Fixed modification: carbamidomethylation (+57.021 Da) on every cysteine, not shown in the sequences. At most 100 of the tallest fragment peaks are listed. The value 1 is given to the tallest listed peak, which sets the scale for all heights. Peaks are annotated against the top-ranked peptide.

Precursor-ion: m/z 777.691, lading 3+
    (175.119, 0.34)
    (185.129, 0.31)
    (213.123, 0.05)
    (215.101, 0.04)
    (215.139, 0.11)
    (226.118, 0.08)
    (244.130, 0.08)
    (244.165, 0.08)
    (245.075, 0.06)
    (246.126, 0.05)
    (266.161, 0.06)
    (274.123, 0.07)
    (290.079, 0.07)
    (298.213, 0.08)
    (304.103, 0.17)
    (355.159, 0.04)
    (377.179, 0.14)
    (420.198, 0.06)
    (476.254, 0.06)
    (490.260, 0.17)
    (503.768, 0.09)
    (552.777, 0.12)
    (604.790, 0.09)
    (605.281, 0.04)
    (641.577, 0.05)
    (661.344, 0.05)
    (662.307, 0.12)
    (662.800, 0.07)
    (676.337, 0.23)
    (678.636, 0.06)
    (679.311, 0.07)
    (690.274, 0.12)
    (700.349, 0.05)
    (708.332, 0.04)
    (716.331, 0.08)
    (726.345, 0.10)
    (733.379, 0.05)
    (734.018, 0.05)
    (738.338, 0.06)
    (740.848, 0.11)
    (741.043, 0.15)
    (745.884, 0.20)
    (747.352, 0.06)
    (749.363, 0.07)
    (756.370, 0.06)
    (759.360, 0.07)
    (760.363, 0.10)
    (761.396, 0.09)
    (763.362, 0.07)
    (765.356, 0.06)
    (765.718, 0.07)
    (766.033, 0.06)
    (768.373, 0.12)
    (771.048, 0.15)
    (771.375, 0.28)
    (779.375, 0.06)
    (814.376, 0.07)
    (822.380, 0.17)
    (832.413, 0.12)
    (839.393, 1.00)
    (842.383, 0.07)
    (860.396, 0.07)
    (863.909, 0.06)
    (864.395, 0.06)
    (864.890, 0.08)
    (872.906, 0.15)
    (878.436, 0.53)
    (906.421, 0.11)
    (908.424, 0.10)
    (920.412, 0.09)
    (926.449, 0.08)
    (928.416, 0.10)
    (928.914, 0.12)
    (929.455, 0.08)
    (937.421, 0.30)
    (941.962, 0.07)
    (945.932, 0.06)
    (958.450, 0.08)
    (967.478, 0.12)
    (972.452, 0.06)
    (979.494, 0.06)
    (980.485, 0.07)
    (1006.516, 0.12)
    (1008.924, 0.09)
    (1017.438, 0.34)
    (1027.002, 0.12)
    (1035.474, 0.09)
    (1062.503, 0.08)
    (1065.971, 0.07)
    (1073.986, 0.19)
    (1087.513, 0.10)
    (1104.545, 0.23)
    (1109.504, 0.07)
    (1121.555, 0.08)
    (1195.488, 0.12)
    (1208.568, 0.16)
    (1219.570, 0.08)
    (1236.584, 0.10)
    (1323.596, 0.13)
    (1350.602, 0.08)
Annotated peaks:
  839.39 y7
  1017.44 y16++
  175.12 y1
  185.13 b2
  937.42 y15++
  1104.55 y9
  1073.99 y17++
  822.38 y13++
  872.91 y14++
  928.91 y15-NH3++
  552.78 y9++
  967.48 y8
  740.85 y12++
  1087.51 y9-NH3
  928.42 y15-H2O++
  1008.92 y16-NH3++
  298.21 b3
  864.89 y14-NH3++ isotope
  1219.57 y10
  1109.50 y18++
  864.40 y14-NH3++
  420.20 y7++
  863.91 y14-H2O++
  738.34 b12-NH3++
Possible peptides: {"IALCETYNFDHKPGVCNHR": 0.90}
Mods: only the fixed ones | Share of listed intensity explained: 37% | Backbone bonds with an ion: 12 of 18 | Observed mass: 2330.051 Da | Order not fixed by the main ion series: N8-F9, P13-H18

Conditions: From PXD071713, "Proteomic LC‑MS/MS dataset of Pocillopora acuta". The sample was obtained from Pocillopora acuta. The sample: material: whole larvae (pool of 10); time: stage 4 settler. Protease: trypsin. Mass spectrometer Q Exactive HF, fragmentation HCD.